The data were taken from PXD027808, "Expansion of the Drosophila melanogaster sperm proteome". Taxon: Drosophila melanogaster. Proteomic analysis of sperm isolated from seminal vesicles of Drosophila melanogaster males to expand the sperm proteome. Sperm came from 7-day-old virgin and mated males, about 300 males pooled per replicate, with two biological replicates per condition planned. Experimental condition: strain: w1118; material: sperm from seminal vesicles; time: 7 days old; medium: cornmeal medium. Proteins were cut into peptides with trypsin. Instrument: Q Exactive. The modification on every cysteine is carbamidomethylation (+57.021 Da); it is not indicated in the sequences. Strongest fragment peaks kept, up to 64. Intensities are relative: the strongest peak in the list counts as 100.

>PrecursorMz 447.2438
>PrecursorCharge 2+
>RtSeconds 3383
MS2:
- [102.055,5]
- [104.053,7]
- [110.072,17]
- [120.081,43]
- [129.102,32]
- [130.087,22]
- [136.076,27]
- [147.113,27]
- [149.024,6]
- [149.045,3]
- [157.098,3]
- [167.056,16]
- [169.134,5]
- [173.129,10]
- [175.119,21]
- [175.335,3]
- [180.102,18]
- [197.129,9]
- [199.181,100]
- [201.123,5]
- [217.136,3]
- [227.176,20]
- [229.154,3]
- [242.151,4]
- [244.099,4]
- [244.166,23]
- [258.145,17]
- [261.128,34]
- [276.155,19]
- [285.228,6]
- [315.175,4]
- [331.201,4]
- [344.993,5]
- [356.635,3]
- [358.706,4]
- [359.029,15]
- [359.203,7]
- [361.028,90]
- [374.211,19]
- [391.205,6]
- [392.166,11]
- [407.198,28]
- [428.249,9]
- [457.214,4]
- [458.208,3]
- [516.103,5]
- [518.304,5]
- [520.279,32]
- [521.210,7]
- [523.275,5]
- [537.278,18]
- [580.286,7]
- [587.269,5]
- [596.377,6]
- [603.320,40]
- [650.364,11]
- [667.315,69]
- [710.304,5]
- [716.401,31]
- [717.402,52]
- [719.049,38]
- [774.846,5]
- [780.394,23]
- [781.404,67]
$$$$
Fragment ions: 102.055: imm. E; 104.053: imm. M; 129.102: y1-H2O; 130.087: y1-NH3; 147.113: y1; 199.181: a2; 227.176: b2; 258.145: y2-H2O; 276.155: y2; 374.211: b3; 392.166: int M[+15.9949]LM; 407.198: y3; 520.279: y4; 521.210: int M[+15.9949]LME; 603.320: y5-CH4SO; 667.315: y5; 716.401: y6-CH4SO; 780.394: y6
Peptide call: ILM[+15.9949]LMEK
Posterior probability: 0.99
Mods: oxidation on M3 | Precursor mass error: -3.5 ppm | Taxon: Drosophila melanogaster | Observed mass: 892.473 Da | Residues the ladder does not order: none